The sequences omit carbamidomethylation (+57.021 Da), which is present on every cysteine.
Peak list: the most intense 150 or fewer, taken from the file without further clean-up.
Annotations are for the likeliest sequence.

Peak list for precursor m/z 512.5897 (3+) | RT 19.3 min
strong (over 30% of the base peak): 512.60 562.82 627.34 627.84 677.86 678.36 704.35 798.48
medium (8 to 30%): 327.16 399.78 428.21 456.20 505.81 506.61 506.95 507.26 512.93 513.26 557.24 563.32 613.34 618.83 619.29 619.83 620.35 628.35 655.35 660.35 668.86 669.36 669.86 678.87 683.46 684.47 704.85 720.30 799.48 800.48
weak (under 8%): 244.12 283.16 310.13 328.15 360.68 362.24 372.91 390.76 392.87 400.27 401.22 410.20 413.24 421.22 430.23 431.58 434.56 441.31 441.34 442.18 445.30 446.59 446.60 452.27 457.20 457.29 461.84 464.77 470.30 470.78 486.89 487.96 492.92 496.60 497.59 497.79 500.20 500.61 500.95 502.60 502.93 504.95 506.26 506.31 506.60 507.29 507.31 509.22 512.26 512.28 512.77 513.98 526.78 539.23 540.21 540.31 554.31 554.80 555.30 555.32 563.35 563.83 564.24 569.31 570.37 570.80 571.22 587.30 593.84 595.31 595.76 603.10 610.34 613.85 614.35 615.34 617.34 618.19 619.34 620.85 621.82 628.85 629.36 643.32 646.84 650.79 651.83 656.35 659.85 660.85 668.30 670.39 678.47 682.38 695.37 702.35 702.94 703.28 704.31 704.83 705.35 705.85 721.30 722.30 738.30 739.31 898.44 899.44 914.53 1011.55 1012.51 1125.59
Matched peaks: {"283.16": "y2", "738.30": "y6", "704.35": "y12(2+)", "441.34": "b4", "683.46": "b6", "798.48": "b7", "399.78": "b7(2+)", "505.81": "b9(2+)", "562.82": "b10(2+)", "627.34": "b11(2+)", "677.86": "b12(2+)", "668.86": "b12-H2O(2+)", "506.95": "precursor-H2O(3+)", "799.48": "b7 isotope"}
Candidates, best first: {"KKALELDPDNETY": "99%"}
Elemental formula: C67H106N16O25 | Monoisotopic mass: 1534.7515 Da | Error: -2.8 ppm | Share of listed intensity explained: 29% | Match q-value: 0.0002 | Taxon: Homo sapiens | Neutral mass: 1534.747 Da | Order taken from the database: K2-L4, E5-L6, P8-D9

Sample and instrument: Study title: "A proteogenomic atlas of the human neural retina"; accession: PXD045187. The sample is from Homo sapiens. Experimental condition: material: neural retina; clinical group: healthy (no visual impairment). Digestion protease: chymotrypsin. Mass spectrometer used: timsTOF Pro 2. Low-resolution MS/MS; allow 0.5 m/z on fragment masses.